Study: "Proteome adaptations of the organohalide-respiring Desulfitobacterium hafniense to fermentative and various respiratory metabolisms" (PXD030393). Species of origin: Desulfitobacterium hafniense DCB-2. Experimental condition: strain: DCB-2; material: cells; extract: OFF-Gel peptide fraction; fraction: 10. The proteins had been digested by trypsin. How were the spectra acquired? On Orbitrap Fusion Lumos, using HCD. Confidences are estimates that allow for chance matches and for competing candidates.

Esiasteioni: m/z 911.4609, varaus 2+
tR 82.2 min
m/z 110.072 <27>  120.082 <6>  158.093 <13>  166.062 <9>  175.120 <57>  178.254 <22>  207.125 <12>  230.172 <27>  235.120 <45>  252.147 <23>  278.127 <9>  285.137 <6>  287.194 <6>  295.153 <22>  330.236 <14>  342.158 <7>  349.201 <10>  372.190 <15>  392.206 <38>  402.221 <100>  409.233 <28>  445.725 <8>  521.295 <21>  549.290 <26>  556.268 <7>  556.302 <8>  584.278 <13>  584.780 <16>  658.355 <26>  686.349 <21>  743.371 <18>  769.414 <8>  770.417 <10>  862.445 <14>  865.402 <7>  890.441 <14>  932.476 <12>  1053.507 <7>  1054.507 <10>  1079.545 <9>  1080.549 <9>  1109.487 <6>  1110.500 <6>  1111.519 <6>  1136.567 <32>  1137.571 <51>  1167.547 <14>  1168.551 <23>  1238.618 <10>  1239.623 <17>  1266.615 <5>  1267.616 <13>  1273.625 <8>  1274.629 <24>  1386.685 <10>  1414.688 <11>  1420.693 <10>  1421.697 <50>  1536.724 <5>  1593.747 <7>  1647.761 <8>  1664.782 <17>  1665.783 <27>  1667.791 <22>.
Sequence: [+229.1629]-GDFHGFYGGVFPHR 99%
PTMs: a TMT 6/10/11-plex tag on the N-terminus
Error: +6.7 ppm
Cleavages seen: 11 of 13
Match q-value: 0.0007
Source protein: Transcriptional regulator, MarR family (Dhaf_0324, B8G0X2)
Neutral mass: 1820.907 Da
Residues the ladder does not order: P12-H13
Assignments: imm. H 110.072 | imm. F 120.082 | y1-NH3 158.093 | y1 175.120 | internal-PH-CO 207.125 | cleaved tag 230.172 | internal-PH 235.120 | internal-FH 285.137 | b1 287.194 | y2-NH3 295.153 | internal-FHG 342.158 | y3-NH3 392.206 | b2 402.221 | y3 409.233 | a3 521.295 | b3 549.290 | y4 556.302 | b9^2+ 584.278 | b9^2+ iso1 584.780 | a4 658.355 | b4 686.349 | b5 743.371 | y7 769.414 | a6 862.445 | b6 890.441 | y8 932.476 | b7 1053.507 | y9 1079.545 | y9 iso1 1080.549 | y10 1136.567 | b9 1167.547 | a10 1238.618 | b10 1266.615 | y11 1273.625 | y12 1420.693